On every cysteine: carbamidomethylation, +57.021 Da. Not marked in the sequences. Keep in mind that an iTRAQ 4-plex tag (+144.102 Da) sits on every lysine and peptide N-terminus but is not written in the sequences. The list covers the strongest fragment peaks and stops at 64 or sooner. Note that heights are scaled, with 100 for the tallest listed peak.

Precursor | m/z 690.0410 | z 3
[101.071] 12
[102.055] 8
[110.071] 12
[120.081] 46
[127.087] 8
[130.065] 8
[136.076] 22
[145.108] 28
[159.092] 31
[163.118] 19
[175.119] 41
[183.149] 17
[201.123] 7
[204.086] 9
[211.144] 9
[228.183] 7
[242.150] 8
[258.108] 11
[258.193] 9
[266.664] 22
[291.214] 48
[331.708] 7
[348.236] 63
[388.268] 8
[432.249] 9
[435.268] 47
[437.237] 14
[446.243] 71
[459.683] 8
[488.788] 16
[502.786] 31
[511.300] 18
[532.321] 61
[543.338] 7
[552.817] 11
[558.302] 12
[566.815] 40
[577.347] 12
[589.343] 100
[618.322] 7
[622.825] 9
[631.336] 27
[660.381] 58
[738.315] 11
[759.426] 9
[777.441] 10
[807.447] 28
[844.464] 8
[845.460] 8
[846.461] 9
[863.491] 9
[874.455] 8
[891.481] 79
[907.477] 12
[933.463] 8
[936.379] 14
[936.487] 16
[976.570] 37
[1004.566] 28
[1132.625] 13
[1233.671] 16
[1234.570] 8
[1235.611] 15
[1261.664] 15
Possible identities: {"RELFSNLQEFAGPSGK": 0.99}
Mods: only the fixed ones; Chemical formula: C87[13C]6H146N24[15N]2O27; Calculated monoisotopic mass: 2067.0993 Da; Matched intensity: 72%; Bonds covered: 12 of 15; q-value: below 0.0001; Precursor neutral mass: 2067.101 Da; Residues whose order the peaks leave open: R1-L3, F4-S5
Annotated peaks: {"y5": 589.343, "b6": 891.481, "b6^2": 446.243, "y2": 348.236, "y4": 532.321, "y6": 660.381, "y1": 291.214, "y3": 435.268, "immonium F": 120.081, "b8^2": 566.815, "a7": 976.570, "b7^2": 502.786, "b7": 1004.566, "whole tag": 145.108, "y7": 807.447, "b9^2": 631.336, "y4^2": 266.664, "a9": 1233.671, "y8": 936.487, "b9": 1261.664, "b6-18^2": 437.237, "b8": 1132.625, "immonium Q": 101.071, "b8-17^2": 558.302, "int(QE)": 258.108, "b5": 777.441, "a6": 863.491, "b9-17^2": 622.825, "b5-18": 759.426, "immonium E": 102.055, "b6-17": 874.455, "int(LQ)": 242.150, "b3": 543.338}

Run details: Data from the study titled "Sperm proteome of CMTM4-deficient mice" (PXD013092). The sample comes from Mus musculus. The sample: material: sperm; itraq mix: Cmtm4 knockout and wild type. The enzyme used for digestion was trypsin. These spectra were measured on Q Exactive.